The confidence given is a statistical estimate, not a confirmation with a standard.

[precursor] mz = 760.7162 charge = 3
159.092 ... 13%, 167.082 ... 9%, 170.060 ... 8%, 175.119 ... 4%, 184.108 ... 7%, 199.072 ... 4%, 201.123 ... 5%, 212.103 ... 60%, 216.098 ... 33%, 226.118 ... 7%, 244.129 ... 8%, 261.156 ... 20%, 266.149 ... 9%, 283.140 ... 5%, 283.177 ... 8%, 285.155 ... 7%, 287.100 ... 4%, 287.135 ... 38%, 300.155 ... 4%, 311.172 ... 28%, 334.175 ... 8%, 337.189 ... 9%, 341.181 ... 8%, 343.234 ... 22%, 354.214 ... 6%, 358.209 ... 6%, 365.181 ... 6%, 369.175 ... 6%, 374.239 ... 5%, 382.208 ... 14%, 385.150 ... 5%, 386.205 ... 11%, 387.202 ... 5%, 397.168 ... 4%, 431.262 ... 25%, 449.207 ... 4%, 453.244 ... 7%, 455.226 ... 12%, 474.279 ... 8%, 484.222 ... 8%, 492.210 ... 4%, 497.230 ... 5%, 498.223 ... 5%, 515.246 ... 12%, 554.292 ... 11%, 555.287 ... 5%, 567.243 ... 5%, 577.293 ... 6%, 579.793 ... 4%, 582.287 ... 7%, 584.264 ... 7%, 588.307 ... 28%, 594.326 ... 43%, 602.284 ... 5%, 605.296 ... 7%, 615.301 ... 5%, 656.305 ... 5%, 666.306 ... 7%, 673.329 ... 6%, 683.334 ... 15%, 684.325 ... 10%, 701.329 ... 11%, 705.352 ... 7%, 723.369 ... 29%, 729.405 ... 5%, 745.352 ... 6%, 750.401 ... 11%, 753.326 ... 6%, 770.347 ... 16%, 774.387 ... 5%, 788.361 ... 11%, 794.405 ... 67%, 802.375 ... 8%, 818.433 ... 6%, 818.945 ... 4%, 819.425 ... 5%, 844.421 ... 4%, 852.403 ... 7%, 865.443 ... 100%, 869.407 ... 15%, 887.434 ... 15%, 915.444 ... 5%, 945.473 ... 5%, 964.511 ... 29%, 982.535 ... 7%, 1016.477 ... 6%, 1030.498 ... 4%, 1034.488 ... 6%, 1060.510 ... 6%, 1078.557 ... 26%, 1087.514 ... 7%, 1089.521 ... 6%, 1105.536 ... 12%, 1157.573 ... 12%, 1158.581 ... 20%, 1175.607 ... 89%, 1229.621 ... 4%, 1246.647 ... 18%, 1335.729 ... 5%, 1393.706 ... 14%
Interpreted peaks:
* 261.156 = y2
* 374.239 = y3
* 431.262 = y4
* 594.326 = y5
* 723.369 = y6
* 794.405 = y7
* 865.443 = y8
* 964.511 = y9
* 1078.557 = y10
* 1175.607 = y11
* 588.307 = y11²⁺
* 1246.647 = y12
* 1393.706 = y13
* 216.098 = b2
* 287.135 = b3
* 386.205 = b4
* 515.246 = b5
* 701.329 = b6
* 788.361 = b7
* 887.434 = b8
* 1034.488 = b9
* 1105.536 = b10
* 244.129 = y2-NH3
* 577.293 = y5-NH3
* 705.352 = y6-H2O
* 1158.581 = y11-NH3
* 579.793 = y11-NH3²⁺
* 1229.621 = y12-NH3
* 199.072 = b2-NH3
* 369.175 = b4-NH3
* 497.230 = b5-H2O
* 498.223 = b5-NH3
* 770.347 = b7-H2O
* 869.407 = b8-H2O
* 1016.477 = b9-H2O
* 1087.514 = b10-H2O
* 358.209 = a4
* 673.329 = a6
* 184.108 = PN-CO internal
* 212.103 = PN internal
* 283.140 = APN internal
* 285.155 = NAV internal
* 300.155 = AVE internal
* 311.172 = PNV internal
* 334.175 = SVF internal
* 382.208 = APNV internal
* 453.244 = PNVAA internal
* 582.287 = PNVAAE internal
* 159.092 = immonium W
ID: TNAVEWSVFAPNVAAEYGLNK, probability 99%
Monoisotopic mass: 2279.1222 Da
Protein match: OmpA-like domain-containing protein (PBR_0492, D8DSZ8)
Location: 5-25
Species: Segatella baroniae
Order not fixed by the main ion series: T1-N2, N20-K21

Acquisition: The sample material stems from Segatella baroniae B14. Protein digestion was performed with trypsin. Instrument: Q Exactive HF, HCD.